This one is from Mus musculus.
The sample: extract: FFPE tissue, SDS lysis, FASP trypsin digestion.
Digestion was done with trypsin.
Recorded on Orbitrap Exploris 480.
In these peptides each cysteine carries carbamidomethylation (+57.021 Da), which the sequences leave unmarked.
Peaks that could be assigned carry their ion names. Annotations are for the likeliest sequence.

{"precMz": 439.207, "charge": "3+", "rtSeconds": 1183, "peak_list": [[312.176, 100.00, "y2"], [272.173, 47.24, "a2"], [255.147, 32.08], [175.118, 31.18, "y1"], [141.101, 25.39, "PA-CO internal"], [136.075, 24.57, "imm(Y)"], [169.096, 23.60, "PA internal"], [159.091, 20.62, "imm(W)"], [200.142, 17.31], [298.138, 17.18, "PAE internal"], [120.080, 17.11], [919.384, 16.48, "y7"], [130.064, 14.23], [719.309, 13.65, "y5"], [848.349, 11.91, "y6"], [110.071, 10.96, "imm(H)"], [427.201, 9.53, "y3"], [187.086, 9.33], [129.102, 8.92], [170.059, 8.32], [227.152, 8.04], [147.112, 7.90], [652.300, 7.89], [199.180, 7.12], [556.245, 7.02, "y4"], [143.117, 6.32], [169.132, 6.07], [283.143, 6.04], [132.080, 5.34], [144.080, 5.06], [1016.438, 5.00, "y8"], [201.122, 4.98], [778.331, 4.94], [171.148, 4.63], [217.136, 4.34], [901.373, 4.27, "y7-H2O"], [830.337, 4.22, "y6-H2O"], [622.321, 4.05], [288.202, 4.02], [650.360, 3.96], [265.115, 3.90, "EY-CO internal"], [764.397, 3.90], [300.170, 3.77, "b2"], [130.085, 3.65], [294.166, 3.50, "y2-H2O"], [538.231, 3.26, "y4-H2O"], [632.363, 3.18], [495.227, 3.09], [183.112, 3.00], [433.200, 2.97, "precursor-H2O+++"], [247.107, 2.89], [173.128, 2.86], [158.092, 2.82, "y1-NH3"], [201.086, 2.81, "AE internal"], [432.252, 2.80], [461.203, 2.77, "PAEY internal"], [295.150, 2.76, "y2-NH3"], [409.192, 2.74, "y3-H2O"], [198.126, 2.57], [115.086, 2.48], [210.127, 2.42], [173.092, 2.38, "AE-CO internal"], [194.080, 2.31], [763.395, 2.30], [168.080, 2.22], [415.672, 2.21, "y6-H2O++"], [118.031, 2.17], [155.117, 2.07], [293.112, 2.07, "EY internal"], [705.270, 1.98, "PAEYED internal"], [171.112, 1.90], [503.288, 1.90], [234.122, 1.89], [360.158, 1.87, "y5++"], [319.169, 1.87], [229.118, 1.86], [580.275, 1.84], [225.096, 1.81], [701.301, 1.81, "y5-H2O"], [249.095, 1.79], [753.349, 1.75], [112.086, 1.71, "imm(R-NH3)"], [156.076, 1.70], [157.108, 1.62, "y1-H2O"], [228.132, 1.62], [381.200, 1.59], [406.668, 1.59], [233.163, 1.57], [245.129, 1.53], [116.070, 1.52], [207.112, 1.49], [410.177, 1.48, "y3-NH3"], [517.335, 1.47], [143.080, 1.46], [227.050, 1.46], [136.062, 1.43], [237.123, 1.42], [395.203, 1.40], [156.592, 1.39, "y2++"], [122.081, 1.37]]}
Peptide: WLPAEYEDHR
Confidence in the match: 99%
Lower-ranked matches: none in contention
Bond coverage: 8 of 9 | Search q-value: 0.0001 | Protein: Eosinophil peroxidase (Epx, P49290) | Position in protein: 171-180 | Taxon: Mus musculus | Order not shown by the fragments: W1-L2